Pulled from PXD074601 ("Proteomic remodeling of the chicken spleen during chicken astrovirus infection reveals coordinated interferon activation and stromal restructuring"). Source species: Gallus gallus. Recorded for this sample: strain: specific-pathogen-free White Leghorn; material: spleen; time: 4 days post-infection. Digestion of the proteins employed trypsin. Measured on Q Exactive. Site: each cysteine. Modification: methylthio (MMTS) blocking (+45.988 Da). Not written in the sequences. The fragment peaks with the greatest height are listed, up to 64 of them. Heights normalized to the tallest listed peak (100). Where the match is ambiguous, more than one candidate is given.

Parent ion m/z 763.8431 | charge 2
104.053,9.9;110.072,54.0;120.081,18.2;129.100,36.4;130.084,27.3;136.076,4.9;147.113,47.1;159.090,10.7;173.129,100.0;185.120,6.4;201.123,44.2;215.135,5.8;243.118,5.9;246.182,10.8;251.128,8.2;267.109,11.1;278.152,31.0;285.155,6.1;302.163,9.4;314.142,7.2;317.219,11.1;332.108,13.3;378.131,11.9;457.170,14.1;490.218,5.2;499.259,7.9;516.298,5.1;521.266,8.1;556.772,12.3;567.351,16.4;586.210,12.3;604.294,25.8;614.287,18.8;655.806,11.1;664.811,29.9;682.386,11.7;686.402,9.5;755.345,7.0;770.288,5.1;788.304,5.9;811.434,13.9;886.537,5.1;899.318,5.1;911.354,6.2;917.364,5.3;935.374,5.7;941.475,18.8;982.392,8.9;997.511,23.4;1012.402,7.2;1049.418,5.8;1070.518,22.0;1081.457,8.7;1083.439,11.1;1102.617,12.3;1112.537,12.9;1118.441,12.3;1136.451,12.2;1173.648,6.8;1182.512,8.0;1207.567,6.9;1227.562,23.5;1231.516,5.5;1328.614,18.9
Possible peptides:
1) CGIHETTFNSIMK	99%
Modified residues: only the fixed ones
Formula: C64H103N17O20S3
Calculated monoisotopic mass: 1525.6727 Da
Bond coverage: 9 of 12
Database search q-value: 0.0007
Precursor neutral mass: 1525.672 Da
Order not shown by the fragments: C1-I3
Annotation:
y1: 147.113
y2: 278.152
y8: 941.475
y9: 1070.518
y10: 1207.567
y10++: 604.294
b4: 457.170
b5: 586.210
b7: 788.304
b8: 935.374
b9: 1049.418
b10: 1136.451
y1-H2O: 129.100
y1-NH3: 130.084
b7-H2O: 770.288
b8-H2O: 917.364
b10-H2O: 1118.441
b11-H2O: 1231.516
M immonium: 104.053
H immonium: 110.072
F immonium: 120.081